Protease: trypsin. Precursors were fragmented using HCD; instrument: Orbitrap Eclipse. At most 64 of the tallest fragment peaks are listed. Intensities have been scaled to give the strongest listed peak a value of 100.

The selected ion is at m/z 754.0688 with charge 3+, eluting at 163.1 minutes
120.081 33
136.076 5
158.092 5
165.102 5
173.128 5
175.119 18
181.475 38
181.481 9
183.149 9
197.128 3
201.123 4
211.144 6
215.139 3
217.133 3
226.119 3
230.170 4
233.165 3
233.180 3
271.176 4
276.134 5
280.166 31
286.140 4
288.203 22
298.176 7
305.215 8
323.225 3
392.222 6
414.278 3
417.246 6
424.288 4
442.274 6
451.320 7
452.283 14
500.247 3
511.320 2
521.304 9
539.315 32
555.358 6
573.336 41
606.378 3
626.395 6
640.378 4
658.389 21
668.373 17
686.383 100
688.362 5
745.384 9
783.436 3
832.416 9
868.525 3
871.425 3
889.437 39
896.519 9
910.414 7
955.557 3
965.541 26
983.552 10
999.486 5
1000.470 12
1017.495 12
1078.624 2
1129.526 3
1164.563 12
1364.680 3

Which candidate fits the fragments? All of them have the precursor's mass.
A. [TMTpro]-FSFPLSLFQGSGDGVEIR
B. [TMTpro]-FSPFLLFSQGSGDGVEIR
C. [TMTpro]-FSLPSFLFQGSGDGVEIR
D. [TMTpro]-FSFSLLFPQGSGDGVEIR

Pick A, [TMTpro]-FSFPLSLFQGSGDGVEIR.

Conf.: 0.99
Identified fragments: 175.119 y1+, 288.203 y2+, 417.246 y3+, 573.336 y5+, 688.362 y6+, 745.384 y7+, 832.416 y8+, 889.437 y9+, 1017.495 y10+, 1164.563 y11+, 1364.680 y13+, 452.283 b1+, 539.315 b2+, 686.383 b3+, 783.436 b4+, 896.519 b5+, 983.552 b6+, 158.092 y1-NH3+, 271.176 y2-NH3+, 871.425 y9-H2O+, 999.486 y10-H2O+, 1000.470 y10-NH3+, 500.247 y10-H2O++, 521.304 b2-H2O+, 668.373 b3-H2O+, 965.541 b6-H2O+, 1078.624 b7-H2O+, 424.288 a1+, 511.320 a2+, 658.389 a3+, 868.525 a5+, 955.557 a6+, 173.128 internal LS-CO, 183.149 internal PL-CO, 201.123 internal LS, 211.144 internal PL, 276.134 internal FQ, 280.166 internal PLS-H2O, 286.140 internal GVE, 298.176 internal PLS, 120.081 immonium F, 305.215 cleaved tag